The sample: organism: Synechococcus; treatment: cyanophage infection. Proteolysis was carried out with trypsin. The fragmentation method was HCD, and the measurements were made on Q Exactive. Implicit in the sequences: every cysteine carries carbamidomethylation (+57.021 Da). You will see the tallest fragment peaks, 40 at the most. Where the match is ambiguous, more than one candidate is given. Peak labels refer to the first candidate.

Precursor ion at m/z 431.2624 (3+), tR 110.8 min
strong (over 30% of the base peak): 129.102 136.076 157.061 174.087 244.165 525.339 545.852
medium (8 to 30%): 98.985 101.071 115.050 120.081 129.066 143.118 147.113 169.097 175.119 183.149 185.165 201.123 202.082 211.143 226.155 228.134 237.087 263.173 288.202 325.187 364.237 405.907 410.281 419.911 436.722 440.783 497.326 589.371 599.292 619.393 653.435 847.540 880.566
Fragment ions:
* 129.102 = y1-H2O
* 147.113 = y1
* 169.097 = int PA
* 174.087 = a2
* 183.149 = int PL-CO
* 202.082 = b2
* 211.143 = int PL
* 226.155 = y2-H2O
* 228.134 = int LN
* 244.165 = y2
* 263.173 = y5 2+
* 325.187 = int PLN
* 364.237 = y10 3+
* 440.783 = y8 2+
* 497.326 = y9 2+
* 525.339 = y5
* 545.852 = y10 2+
* 589.371 = y11 2+
* 653.435 = y6
* 880.566 = y8
Putative peptide: NSPLNLKPAIPK
P(correct): 99%
Next best: none
Modified residues: none; Calculated mass: 1290.7660 Da; Neutral mass: 1290.765 Da; Residues whose order the peaks leave open: N5-L6, P8-I10